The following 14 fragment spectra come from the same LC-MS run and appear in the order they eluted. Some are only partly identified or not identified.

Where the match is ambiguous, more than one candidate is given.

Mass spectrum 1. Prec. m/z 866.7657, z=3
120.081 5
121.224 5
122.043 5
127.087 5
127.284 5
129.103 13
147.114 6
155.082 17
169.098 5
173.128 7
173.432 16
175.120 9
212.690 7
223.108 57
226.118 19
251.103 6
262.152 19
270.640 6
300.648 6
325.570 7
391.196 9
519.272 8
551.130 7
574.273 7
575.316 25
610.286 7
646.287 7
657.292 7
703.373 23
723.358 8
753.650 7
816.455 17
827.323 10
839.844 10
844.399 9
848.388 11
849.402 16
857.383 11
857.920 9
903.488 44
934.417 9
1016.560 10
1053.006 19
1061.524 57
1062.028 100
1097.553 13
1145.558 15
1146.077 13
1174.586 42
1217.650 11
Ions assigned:
- 175.120: y1
- 262.152: y2
- 391.196: y3
- 575.316: y5
- 703.373: y6
- 816.455: y7
- 903.488: y8
- 1016.560: y9
- 1217.650: y11
- 1062.028: y20(2+)
- 1097.553: y21(2+)
- 1146.077: y22(2+)
- 1174.586: y23(2+)
- 251.103: b2
- 848.388: b17(2+)
- 1053.006: y20-18(2+)
- 223.108: a2
- 127.087: GP-28 internal
- 155.082: GP internal
- 169.098: PA internal
- 226.118: GPA internal
- 519.272: PGAGHV internal
Ranked matches:
* SYGPAPGAGHVQ[Deamidated]EESNLSLQALESR (more likely than not, 75%)
* SYGPAPGAGHVQEESN[Deamidated]LSLQALESR (less likely, 10%)

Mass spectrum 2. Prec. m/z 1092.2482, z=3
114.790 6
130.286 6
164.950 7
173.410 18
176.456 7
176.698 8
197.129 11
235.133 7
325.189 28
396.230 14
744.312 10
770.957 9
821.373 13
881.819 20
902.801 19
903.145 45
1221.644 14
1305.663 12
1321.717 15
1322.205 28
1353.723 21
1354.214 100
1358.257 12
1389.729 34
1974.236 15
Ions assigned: no ion series assigned
Ranked matches: no peptide assigned

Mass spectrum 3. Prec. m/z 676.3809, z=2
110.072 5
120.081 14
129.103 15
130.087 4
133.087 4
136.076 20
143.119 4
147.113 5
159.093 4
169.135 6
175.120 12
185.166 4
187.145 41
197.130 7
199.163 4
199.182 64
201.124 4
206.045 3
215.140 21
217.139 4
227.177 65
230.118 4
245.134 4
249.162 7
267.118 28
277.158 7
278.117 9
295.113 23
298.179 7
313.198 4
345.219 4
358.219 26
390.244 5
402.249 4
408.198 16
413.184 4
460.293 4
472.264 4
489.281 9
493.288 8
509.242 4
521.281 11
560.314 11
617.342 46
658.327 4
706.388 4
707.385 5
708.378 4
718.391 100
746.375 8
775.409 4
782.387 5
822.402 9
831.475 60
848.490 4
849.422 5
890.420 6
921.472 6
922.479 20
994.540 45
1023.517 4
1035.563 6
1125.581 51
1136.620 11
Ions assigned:
- 175.120: y1
- 489.281: y5
- 560.314: y6
- 617.342: y7
- 718.391: y8
- 1136.620: y11
- 215.140: b2
- 197.130: b2-18
- 187.145: a2
- 136.076: imm. Y
Ranked matches:
* TLVRYTGAGLSGR isolated at M+1 (highly likely, 90%)
Modified residues: none; Chemical formula: C58H99N19O18

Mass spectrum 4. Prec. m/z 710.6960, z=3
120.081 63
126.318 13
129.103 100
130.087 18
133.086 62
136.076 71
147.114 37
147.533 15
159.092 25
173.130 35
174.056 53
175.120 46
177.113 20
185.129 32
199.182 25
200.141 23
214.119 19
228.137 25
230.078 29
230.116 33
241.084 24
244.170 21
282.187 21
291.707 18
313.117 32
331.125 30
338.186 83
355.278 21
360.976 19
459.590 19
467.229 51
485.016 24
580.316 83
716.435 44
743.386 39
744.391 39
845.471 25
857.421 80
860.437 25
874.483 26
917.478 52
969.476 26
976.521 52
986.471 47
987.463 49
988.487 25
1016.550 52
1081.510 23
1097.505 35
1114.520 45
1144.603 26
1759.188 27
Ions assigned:
- 175.120: y1
- 338.186: y2
- 467.229: y3
- 580.316: y4
- 743.386: y5
- 857.421: y6
- 986.471: y7
- 1114.520: y8
- 355.278: b3
- 917.478: b7
- 1016.550: b8
- 1144.603: b9
- 1097.505: y8-17
- 969.476: b15-18(2+)
- 136.076: imm. Y
- 159.092: imm. W
Ranked matches:
* KLLTQDW[Dioxidation]VQENYLEYR (highly likely, 85%)
Modified residues: dioxidation on W7; Chemical formula: C96H144N24O31

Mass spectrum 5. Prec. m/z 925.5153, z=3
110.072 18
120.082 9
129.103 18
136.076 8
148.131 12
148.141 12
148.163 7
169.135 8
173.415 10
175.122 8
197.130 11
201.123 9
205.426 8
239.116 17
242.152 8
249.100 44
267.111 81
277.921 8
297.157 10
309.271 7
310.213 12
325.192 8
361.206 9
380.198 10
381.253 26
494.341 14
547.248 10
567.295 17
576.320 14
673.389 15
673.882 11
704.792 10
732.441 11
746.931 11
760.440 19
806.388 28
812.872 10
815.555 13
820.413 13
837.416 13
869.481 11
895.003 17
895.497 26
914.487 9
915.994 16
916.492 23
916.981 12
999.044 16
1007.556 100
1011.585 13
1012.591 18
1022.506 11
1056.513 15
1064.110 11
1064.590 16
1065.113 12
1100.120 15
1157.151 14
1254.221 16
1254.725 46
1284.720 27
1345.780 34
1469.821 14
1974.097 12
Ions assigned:
- 1345.780: y11
- 673.389: y11(2+)
- 746.931: y12(2+)
- 895.003: y15(2+)
- 1007.556: y18(2+)
- 1064.110: y19(2+)
- 1254.221: y23(2+)
- 267.111: b2
- 576.320: b5
- 760.440: b7
- 129.103: y1-18
- 999.044: y18-17(2+)
- 249.100: b2-18
- 1064.590: b11-18
- 239.116: a2
- 169.135: PV-28 internal
- 197.130: PV internal
- 242.152: LQ internal
- 297.157: PAQ internal
- 381.253: PVLA internal
- 494.341: PVLAL internal
- 110.072: imm. H
- 120.082: imm. F
- 895.497: y15(2+)+i
- 1254.725: y23(2+)+i
Ranked matches:
* EHPVLALPGAPAQFPVLEEHRPLQK isolated at M+1 (more likely than not, 75%)
* EHPVLALPGAPAQ[Deamidated]FPVLEEHRPLQK (less likely, 10%)

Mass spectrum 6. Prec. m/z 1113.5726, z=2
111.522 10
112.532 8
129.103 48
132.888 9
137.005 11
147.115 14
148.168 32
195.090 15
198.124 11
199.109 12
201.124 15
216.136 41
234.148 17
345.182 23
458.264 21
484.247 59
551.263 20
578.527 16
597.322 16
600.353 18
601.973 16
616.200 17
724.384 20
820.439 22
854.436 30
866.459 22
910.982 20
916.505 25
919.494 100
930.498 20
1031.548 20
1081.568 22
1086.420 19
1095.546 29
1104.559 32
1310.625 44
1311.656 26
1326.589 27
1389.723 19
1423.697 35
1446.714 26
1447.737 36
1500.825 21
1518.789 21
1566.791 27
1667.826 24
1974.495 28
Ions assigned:
- 147.115: y1
- 484.247: y4
- 597.322: y5
- 854.436: y7
- 1081.568: y9
- 1310.625: y11
- 1423.697: y12
- 1566.791: y13
- 1667.826: y14
- 216.136: b2
- 345.182: b3
- 458.264: b4
- 916.505: b8
- 1031.548: b9
- 129.103: y1-18
- 198.124: b2-18
- 199.109: b2-17
- 1104.559: p-18(2+)
Ranked matches:
* SKELTTE[Methyl]IDNNIEQISSYK (highly likely, 90%)
Modified residues: methylation on E7; Chemical formula: C95H156N24O37

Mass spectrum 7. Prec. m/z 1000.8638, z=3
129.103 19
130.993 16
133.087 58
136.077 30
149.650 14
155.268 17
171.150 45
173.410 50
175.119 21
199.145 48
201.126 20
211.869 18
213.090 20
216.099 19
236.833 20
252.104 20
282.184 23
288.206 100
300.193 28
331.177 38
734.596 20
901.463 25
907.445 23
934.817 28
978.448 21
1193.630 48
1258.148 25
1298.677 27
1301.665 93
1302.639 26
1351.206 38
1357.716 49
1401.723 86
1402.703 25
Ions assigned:
- 175.119: y1
- 288.206: y2
- 1258.148: y20(2+)
- 1301.665: y21(2+)
- 1351.206: y22(2+)
- 1401.723: y23(2+)
- 934.817: y23(3+)
- 199.145: b2
- 300.193: b3
- 282.184: b3-18
- 1193.630: b10-17
- 171.150: a2
- 201.126: VT internal
- 216.099: SQ internal
- 136.077: imm. Y
Ranked matches:
* VVTVSEYYLRPVSQQEFDKN[Deamidated]TLDLR (about even, 45%)
* VVTVSEYYLRPVSQQ[Deamidated]EFDKNTLDLR (less likely, 20%)
* VVTVSEYYLRPVSQ[Deamidated]QEFDKNTLDLR (less likely, 20%)

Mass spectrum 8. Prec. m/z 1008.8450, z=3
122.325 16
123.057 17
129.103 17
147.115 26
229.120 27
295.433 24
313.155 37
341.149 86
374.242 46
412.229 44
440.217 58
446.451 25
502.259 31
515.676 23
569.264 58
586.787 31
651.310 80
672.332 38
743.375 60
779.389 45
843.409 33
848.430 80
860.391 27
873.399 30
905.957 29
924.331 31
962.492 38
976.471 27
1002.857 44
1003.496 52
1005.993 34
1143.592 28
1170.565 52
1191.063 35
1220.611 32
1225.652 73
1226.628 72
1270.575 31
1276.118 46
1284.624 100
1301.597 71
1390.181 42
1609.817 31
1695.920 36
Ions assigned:
- 147.115: y1
- 374.242: y4
- 1225.652: y12
- 1609.817: y16
- 672.332: b6
- 586.787: b12(2+)
- 1301.597: b13
- 651.310: b13(2+)
- 743.375: b15(2+)
- 843.409: b17(2+)
- 1191.063: b23(2+)
- 1276.118: b25(2+)
- 129.103: y1-18
- 1002.857: p-17(3+)
Ranked matches:
* RLEASDGGLDSAELAAELGMEHQAVVGAVK isolated at M+1 (about even, 55%)
* RLEASDGGLDSAELAAELGMEHQ[Deamidated]AVVGAVK (less likely, 20%)

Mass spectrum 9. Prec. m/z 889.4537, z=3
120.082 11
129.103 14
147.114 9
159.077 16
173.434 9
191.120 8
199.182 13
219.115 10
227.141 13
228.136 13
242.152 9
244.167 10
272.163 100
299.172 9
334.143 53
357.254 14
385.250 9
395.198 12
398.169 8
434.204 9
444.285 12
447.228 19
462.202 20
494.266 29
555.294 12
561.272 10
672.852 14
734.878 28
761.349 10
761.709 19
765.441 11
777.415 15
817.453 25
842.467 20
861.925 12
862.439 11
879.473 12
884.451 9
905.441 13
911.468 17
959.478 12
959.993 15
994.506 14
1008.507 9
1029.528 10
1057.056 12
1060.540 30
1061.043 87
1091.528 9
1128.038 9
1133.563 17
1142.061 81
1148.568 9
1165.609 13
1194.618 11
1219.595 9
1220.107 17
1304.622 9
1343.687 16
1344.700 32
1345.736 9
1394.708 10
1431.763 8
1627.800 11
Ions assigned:
- 147.114: y1
- 444.285: y4
- 817.453: y7
- 1029.528: y9
- 1627.800: y14
- 1061.043: y19(2+)
- 219.115: b2
- 334.143: b3
- 447.228: b4
- 1394.708: b13
- 129.103: y1-18
- 191.120: a2
- 395.198: PPEA internal
- 494.266: PPEAV internal
- 120.082: imm. F
Ranked matches:
* AFDLVPPEAVPEQ[Deamidated]KDPDPEFPTVK (highly likely, 85%)
Modified residues: deamidation on Q13; Chemical formula: C123H184N26O40

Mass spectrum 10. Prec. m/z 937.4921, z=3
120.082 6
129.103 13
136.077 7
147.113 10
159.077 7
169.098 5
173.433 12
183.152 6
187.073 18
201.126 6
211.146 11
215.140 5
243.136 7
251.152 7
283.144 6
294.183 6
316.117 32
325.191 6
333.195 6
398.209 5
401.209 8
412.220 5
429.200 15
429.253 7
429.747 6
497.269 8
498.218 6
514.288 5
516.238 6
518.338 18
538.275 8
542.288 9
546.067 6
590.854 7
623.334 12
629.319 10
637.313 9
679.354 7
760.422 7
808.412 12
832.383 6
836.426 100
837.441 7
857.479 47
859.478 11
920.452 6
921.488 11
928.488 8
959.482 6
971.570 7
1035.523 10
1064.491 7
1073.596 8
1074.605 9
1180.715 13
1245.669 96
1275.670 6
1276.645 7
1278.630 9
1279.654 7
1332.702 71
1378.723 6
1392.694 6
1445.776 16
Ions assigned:
- 147.113: y1
- 187.073: b2
- 316.117: b3
- 429.200: b4
- 542.288: b5
- 679.354: b6
- 129.103: y1-18
- 1332.702: b12-18
- 159.077: a2
- 401.209: a4
- 514.288: a5
Ranked matches:
* EGEIIHLISKETGEAGWWRGELNGK isolated at M+1 (more likely than not, 70%)

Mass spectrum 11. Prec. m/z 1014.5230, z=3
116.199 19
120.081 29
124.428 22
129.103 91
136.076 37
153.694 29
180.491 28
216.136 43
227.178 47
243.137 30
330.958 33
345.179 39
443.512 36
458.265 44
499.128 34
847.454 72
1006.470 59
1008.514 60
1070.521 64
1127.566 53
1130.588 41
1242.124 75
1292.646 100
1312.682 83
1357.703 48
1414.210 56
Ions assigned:
- 847.454: y7
- 1312.682: y11
- 1070.521: y18(2+)
- 1242.124: y21(2+)
- 1292.646: y22(2+)
- 216.136: b2
- 345.179: b3
- 458.265: b4
- 1008.514: p-18(3+)
- 243.137: EL internal
- 136.076: imm. Y
Ranked matches:
* SKELTTEIDN[Deamidated]NIEQISSYKSEITELR (less likely, 35%)
* SKELTTEIDNN[Deamidated]IEQISSYKSEITELR (less likely, 35%)
* SKELTTEIDNNIEQ[Deamidated]ISSYKSEITELR (less likely, 15%)

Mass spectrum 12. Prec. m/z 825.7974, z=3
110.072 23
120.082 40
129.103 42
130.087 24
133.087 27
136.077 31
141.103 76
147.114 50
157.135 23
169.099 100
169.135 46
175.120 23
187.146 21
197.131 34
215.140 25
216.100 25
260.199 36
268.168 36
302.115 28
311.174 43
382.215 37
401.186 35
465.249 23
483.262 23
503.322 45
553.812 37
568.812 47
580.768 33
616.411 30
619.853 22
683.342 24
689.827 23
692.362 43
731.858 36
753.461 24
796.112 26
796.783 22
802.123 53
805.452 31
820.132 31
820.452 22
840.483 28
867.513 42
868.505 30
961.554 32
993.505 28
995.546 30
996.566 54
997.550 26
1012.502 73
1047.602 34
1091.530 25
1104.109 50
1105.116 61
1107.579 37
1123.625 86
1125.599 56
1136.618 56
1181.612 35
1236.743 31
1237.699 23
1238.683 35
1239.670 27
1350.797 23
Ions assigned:
- 147.114: y1
- 260.199: y2
- 503.322: y5
- 616.411: y6
- 753.461: y7
- 867.513: y8
- 996.566: y9
- 1237.699: y11
- 1350.797: y12
- 840.483: y15(2+)
- 961.554: y17(2+)
- 1047.602: y19(2+)
- 169.099: b2
- 268.168: b3
- 382.215: b4
- 483.262: b5
- 683.342: b7
- 1012.502: b10
- 1125.599: b11
- 1238.683: b12
- 129.103: y1-18
- 130.087: y1-17
- 215.140: y4-17(2+)
- 553.812: y10-18(2+)
- 465.249: b5-18
- 1107.579: b11-18
- 141.103: a2
- 820.132: p-17(3+)
- 169.135: PV-28 internal
- 197.131: PV internal
- 216.100: NT internal
- 311.174: PVN internal
- 110.072: imm. H
Ranked matches:
* APVNTAELTDLLIQQ[Deamidated]NHIGSVIK (about even, 45%)
* APVNTAELTDLLIQQN[Deamidated]HIGSVIK (about even, 40%)
* APVNTAELTDLLIQQNHIGSVIK isolated at M+1 (less likely, 5%)

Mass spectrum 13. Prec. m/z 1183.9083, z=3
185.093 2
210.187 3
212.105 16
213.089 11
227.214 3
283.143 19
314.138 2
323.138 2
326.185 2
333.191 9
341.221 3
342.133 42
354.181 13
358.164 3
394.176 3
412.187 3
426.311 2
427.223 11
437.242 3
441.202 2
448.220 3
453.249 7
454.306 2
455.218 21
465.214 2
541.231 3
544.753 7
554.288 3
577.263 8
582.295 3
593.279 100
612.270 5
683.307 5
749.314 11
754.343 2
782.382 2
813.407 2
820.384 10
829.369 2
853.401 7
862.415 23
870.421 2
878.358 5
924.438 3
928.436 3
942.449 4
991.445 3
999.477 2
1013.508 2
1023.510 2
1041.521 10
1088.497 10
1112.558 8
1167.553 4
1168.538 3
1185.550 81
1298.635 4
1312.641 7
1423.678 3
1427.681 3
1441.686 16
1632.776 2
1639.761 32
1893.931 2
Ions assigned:
- 427.223: y7(2+)
- 1312.641: y11
- 358.164: b3
- 1167.553: b10
Ranked matches:
* VEEKPPNPM[Oxidation]EGMTEEQKEHEAMKLVTMFDK isolated at M+1 (less likely, 20%)
* VEEKPPNPMEGMTEEQKEHEAMKLVTM[Oxidation]FDK isolated at M+1 (less likely, 5%)
* VEEKPPNPMEGMTEEQKEHEAM[Oxidation]KLVTMFDK isolated at M+1 (less likely, 5%)

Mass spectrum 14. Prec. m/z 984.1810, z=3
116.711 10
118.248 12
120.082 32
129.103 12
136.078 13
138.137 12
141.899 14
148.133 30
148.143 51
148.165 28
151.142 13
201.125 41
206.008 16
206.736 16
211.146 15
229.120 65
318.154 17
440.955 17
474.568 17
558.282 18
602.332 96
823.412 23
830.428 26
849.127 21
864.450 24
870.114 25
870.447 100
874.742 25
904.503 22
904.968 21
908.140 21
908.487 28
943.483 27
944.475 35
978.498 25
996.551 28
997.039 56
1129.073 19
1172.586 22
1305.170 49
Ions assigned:
- 602.332: y6
- 830.428: y8
- 904.968: y18(2+)
- 997.039: y20(2+)
- 1305.170: y26(2+)
- 870.447: y26(3+)
- 908.140: y27(3+)
- 229.120: b2
- 201.125: a2
- 978.498: p-17(3+)
- 318.154: M[Oxidation]AV internal
Ranked matches:
* DLLPSDM[Oxidation]AVALLEAQ[Deamidated]AGTGHIIDPATSAR (about even, 45%)
* DLLPSDM[Oxidation]AVALLEAQAGTGHIIDPATSAR isolated at M+1 (less likely, 10%)

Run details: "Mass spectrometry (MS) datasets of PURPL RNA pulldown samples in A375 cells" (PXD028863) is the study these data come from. Source species: Homo sapiens. The study asks which proteins bind the long noncoding RNA PURPL in melanoma cells. In vitro-transcribed full-length PURPL RNA and a control EGFP RNA were used as baits for RNA pulldown from A375 cell lysate. Bound proteins were identified by LC-MS/MS, and non-specific EGFP binders were subtracted. The digesting enzyme was trypsin. Instrument: Orbitrap Fusion (fragmentation by HCD).